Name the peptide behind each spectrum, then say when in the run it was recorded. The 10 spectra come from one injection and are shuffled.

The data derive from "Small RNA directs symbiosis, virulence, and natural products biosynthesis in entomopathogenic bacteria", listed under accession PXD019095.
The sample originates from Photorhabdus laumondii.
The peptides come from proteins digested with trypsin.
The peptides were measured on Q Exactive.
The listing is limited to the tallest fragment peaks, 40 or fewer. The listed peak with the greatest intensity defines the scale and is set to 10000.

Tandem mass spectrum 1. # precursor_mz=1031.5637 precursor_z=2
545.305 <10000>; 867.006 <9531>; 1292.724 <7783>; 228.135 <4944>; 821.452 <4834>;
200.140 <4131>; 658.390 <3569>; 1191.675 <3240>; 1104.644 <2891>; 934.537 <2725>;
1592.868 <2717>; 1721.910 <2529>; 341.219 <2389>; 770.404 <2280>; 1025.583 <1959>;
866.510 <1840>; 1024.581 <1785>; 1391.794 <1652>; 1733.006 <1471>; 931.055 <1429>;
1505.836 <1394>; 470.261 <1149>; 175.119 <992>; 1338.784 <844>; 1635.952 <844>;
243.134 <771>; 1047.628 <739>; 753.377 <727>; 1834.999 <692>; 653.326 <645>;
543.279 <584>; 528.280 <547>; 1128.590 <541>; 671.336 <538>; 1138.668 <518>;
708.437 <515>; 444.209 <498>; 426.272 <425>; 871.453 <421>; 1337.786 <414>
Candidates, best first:
* NIIESNVTSGLIYLPSSVR [0.99]
Explained peaks:
- 175.119: y1
- 200.140: a2
- 228.135: b2
- 243.134: int. IE
- 341.219: b3
- 444.209: int. IESN
- 470.261: b4
- 528.280: y5-17
- 545.305: y5
- 653.326: b6-18
- 658.390: y6
- 671.336: b6
- 753.377: b7-17
- 770.404: b7
- 821.452: y7
- 871.453: b8
- 934.537: y8
- 1047.628: y9
- 1104.644: y10
- 1128.590: b11
- 1191.675: y11
- 1292.724: y12
- 1391.794: y13
- 1505.836: y14
- 1592.868: y15
- 1721.910: y16
- 1834.999: y17
RT (min): 64.9

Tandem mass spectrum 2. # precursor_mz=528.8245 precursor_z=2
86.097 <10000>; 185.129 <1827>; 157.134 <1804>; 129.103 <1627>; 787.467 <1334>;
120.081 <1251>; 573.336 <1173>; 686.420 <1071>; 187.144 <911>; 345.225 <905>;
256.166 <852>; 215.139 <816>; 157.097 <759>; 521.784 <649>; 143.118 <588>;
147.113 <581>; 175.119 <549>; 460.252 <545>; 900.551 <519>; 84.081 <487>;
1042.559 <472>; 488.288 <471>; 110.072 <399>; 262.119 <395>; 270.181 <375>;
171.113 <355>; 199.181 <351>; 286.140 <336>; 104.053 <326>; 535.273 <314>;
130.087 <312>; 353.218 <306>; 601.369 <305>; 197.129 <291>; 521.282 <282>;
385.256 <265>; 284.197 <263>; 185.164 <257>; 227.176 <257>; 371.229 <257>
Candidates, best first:
* GVLTLIDGIR [0.99]
Explained peaks:
- 86.097: L/I immonium
- 129.103: a2
- 143.118: int. GI-28
- 157.097: b2
- 171.113: int. GI
- 175.119: y1
- 187.144: int. LT-28
- 197.129: int. LT-18
- 199.181: int. LI-28
- 215.139: int. LT
- 227.176: int. LI
- 270.181: b3
- 286.140: int. IDG
- 345.225: y3
- 353.218: b4-18
- 371.229: b4
- 460.252: y4
- 573.336: y5
- 686.420: y6
- 787.467: y7
- 900.551: y8
RT (min): 59.2

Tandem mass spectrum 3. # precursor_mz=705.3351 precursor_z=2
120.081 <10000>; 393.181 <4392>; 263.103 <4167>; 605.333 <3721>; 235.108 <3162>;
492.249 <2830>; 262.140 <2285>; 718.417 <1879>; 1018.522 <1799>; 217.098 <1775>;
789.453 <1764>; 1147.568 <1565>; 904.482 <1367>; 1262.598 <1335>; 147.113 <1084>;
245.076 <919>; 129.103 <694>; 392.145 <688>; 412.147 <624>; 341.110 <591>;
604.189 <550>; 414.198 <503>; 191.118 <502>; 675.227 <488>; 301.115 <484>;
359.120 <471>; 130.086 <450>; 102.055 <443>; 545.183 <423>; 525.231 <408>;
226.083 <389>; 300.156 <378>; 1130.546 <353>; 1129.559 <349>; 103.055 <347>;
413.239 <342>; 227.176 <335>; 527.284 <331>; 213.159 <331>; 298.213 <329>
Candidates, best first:
* FDENDAILVMDK [0.99]
Explained peaks:
- 102.055: E immonium
- 120.081: F immonium
- 129.103: y1-18
- 130.086: y1-17
- 147.113: y1
- 213.159: int. LV
- 227.176: int. IL
- 235.108: a2
- 245.076: int. DE
- 262.140: y2
- 263.103: b2
- 298.213: int. AIL
- 300.156: int. DAI
- 301.115: int. NDA
- 341.110: int. DEN-18
- 359.120: int. DEN
- 392.145: b3
- 393.181: y3
- 413.239: int. DAIL
- 414.198: int. NDAI
- 492.249: y4
- 604.189: b5-17
- 605.333: y5
- 675.227: b6-17
- 718.417: y6
- 789.453: y7
- 904.482: y8
- 1018.522: y9
- 1129.559: y10-18
- 1130.546: y10-18 13C
- 1147.568: y10
- 1262.598: y11
RT (min): 46.3

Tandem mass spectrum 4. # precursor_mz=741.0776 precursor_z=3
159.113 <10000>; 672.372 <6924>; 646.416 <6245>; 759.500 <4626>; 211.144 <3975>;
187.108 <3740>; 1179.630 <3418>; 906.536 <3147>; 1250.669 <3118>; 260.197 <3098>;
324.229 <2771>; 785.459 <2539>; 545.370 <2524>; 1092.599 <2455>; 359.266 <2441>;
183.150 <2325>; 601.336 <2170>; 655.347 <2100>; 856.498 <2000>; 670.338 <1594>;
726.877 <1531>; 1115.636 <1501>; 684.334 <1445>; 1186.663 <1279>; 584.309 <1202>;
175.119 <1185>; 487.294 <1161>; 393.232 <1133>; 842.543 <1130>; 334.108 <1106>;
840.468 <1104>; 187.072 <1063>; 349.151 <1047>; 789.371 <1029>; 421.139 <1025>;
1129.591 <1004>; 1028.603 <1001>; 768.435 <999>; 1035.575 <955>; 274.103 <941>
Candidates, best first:
* SVPLLYNALASGEM[Oxidation]LTSVVLK [0.99]
Explained peaks:
- 159.113: a2
- 183.150: int. PL-28
- 187.072: int. GE
- 187.108: b2
- 211.144: int. PL
- 260.197: y2
- 274.103: int. SGE
- 324.229: int. PLL
- 334.108: int. GEM[Oxidation]
- 349.151: int. YNA
- 359.266: y3
- 421.139: int. SGEM[Oxidation]
- 487.294: int. PLLY
- 545.370: y5
- 601.336: int. PLLYN
- 646.416: y6
- 672.372: int. PLLYNA
- 759.500: y7
- 840.468: b8-18
- 842.543: y8-64
- 906.536: y8
- 1028.603: y10-64
- 1035.575: y9
- 1092.599: y10
- 1115.636: y11-64
- 1179.630: y11
- 1186.663: y12-64
- 1250.669: y12
RT (min): 80.6

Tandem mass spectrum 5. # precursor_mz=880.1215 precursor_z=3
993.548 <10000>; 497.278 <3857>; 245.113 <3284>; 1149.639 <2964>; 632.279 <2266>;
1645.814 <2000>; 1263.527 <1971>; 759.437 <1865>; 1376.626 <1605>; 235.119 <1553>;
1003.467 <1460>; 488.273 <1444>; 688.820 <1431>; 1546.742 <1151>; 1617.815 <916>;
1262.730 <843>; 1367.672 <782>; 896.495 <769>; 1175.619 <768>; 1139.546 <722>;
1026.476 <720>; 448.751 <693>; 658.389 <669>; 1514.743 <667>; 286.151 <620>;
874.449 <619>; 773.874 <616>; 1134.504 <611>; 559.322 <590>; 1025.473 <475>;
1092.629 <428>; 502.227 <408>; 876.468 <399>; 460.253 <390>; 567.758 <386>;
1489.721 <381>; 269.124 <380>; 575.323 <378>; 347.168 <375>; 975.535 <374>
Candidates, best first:
* ERPGVMFADMELIGVPHTVVIGDR [0.99]
Explained peaks:
- 235.119: int. PH
- 269.124: b2-17
- 286.151: b2
- 347.168: y3
- 448.751: y8(2+)
- 460.253: y4
- 488.273: y9-18(2+)
- 497.278: y9(2+)
- 559.322: y5
- 567.758: b10(2+)
- 575.323: y11(2+)
- 632.279: b11(2+)
- 658.389: y6
- 688.820: b12(2+)
- 759.437: y7
- 773.874: b14(2+)
- 874.449: precursor-17(3+)
- 896.495: y8
- 975.535: y9-18
- 993.548: y9
- 1003.467: b9
- 1134.504: b10
- 1149.639: y11
- 1262.730: y12
- 1376.626: b12
- 1489.721: b13
- 1546.742: b14
- 1617.815: a15
- 1645.814: b15
RT (min): 64.1

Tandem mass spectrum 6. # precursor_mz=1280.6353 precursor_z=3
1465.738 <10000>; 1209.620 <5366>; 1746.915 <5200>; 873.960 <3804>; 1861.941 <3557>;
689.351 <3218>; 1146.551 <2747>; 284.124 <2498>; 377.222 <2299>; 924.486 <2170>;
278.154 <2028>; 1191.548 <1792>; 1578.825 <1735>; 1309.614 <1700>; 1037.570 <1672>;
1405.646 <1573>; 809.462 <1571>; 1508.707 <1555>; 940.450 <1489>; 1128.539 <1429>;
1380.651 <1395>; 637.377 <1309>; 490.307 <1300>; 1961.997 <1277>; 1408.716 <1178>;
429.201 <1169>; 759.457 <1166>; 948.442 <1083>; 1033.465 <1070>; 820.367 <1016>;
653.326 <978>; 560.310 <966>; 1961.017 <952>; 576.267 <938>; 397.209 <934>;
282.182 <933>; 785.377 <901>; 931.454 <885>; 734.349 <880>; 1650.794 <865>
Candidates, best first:
* FIIGEEPC[Carbamidomethyl]SIYAQGSNLVDPAIGQAGDIDTAFIVMK [0.99]
Explained peaks:
- 278.154: y2
- 282.182: int. PAI
- 284.124: int. DPA
- 377.222: y3
- 397.209: int. DPAI
- 429.201: int. IGEE
- 490.307: y4
- 560.310: b5
- 637.377: y5
- 689.351: b6
- 809.462: y7
- 873.960: y17(2+)
- 924.486: y8
- 1033.465: b9
- 1037.570: y9
- 1128.539: b10-18
- 1146.551: b10
- 1209.620: y11
- 1309.614: b11
- 1380.651: b12
- 1408.716: y13
- 1465.738: y14
- 1508.707: b13
- 1578.825: y15
- 1746.915: y17
- 1861.941: y18
- 1961.017: y19
- 1961.997: y19 13C
RT (min): 76.6

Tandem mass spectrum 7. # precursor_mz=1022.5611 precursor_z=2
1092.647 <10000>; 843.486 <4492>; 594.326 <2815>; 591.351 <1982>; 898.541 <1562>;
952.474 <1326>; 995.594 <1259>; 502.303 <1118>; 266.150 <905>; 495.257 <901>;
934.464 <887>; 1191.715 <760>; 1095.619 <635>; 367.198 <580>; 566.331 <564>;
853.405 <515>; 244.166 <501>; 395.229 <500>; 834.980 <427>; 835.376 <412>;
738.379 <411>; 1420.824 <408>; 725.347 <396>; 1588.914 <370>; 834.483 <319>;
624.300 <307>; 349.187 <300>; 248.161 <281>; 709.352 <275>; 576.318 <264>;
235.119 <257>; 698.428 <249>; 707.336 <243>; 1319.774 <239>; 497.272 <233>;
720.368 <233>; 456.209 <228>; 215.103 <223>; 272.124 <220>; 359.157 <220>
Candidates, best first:
* DVGSPPATQVPPPPIPVFTK [0.99]
Explained peaks:
- 215.103: b2
- 248.161: y2
- 266.150: int. PPA
- 272.124: b3
- 359.157: b4
- 367.198: int. PPAT
- 395.229: y3
- 456.209: b5
- 495.257: int. PPATQ
- 497.272: int. PATQV
- 502.303: int. PPPPI
- 591.351: y5
- 594.326: int. PPATQV
- 624.300: b7
- 707.336: b8-18
- 725.347: b8
- 834.483: y16-18(2+)
- 834.980: y16-17(2+)
- 843.486: y16(2+)
- 853.405: b9
- 898.541: y8
- 934.464: b10-18
- 952.474: b10
- 995.594: y9
- 1092.647: y10
- 1191.715: y11
- 1319.774: y12
- 1420.824: y13
- 1588.914: y15
RT (min): 59.9

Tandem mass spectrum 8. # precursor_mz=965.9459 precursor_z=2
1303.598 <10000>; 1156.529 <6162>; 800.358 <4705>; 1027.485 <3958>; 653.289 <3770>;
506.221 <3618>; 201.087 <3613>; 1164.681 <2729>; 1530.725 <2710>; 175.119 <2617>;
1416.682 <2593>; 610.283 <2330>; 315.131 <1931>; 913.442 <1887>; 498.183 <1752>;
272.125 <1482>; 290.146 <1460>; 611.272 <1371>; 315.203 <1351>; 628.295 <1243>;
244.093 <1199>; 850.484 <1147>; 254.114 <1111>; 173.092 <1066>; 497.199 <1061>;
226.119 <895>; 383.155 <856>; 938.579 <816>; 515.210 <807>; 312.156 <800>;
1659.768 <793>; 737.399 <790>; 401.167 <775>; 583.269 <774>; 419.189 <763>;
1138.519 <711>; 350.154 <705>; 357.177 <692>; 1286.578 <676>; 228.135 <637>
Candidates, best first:
* EAAENLFENLFFSEDR [0.99]
Explained peaks:
- 173.092: a2
- 175.119: y1
- 201.087: b2
- 228.135: int. NL
- 244.093: int. EN
- 254.114: b3-18
- 272.125: b3
- 290.146: y2
- 315.131: int. AEN
- 357.177: int. ENL
- 383.155: b4-18
- 401.167: b4
- 419.189: y3
- 497.199: b5-18
- 498.183: b5-17
- 506.221: y4
- 515.210: b5
- 610.283: b6-18
- 611.272: b6-17
- 628.295: b6
- 653.289: y5
- 800.358: y6
- 913.442: y7
- 1027.485: y8
- 1138.519: y9-18
- 1156.529: y9
- 1286.578: y10-17
- 1303.598: y10
- 1416.682: y11
- 1530.725: y12
- 1659.768: y13
RT (min): 74.8

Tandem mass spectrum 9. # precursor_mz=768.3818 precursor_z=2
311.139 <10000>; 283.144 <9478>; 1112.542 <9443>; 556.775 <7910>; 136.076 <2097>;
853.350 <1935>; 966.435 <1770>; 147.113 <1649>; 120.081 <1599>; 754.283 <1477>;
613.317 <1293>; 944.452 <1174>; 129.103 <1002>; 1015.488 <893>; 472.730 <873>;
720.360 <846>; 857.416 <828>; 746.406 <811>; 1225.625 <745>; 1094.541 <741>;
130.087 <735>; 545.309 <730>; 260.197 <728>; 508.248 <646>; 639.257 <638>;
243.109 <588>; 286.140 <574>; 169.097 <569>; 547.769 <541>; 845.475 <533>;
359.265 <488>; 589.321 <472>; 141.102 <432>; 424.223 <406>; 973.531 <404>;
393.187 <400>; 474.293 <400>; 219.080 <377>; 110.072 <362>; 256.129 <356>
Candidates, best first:
* FYIPASHMDDVLK [0.99]
Explained peaks:
- 110.072: H immonium
- 120.081: F immonium
- 129.103: y1-18
- 130.087: y1-17
- 136.076: Y immonium
- 141.102: int. PA-28
- 147.113: y1
- 169.097: int. PA
- 256.129: int. PAS
- 260.197: y2
- 283.144: a2
- 311.139: b2
- 359.265: y3
- 393.187: int. PASH
- 424.223: b3
- 472.730: y8(2+)
- 474.293: y4
- 508.248: y9(2+)
- 547.769: y10-18(2+)
- 556.775: y10(2+)
- 589.321: y5
- 613.317: y11(2+)
- 639.257: int. PASHMD
- 720.360: y6
- 857.416: y7
- 944.452: y8
- 1015.488: y9
- 1094.541: y10-18
- 1112.542: y10
- 1225.625: y11
RT (min): 46.6

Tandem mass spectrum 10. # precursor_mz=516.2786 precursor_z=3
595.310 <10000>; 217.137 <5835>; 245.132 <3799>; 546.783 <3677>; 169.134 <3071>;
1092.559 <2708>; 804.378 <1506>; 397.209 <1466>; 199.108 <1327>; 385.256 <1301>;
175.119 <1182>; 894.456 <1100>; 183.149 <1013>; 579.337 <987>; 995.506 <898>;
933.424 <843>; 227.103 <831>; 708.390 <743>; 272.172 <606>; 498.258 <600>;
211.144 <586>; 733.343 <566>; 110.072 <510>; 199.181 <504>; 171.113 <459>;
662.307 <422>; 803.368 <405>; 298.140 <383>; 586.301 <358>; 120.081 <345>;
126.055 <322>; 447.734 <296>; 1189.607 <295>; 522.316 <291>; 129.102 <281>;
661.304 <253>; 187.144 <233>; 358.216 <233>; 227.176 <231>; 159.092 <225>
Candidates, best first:
* IMLPPTWEGHPLR [0.99]
Explained peaks:
- 110.072: H immonium
- 159.092: W immonium
- 171.113: int. PT-28
- 175.119: y1
- 183.149: int. LP-28
- 199.108: int. PT
- 211.144: int. LP
- 217.137: a2
- 245.132: b2
- 358.216: b3
- 385.256: y3
- 397.209: y10(3+)
- 447.734: y7(2+)
- 498.258: y8(2+)
- 522.316: y4
- 546.783: y9(2+)
- 579.337: y5
- 586.301: y10-18(2+)
- 595.310: y10(2+)
- 894.456: y7
- 995.506: y8
- 1092.559: y9
- 1189.607: y10
RT (min): 45.8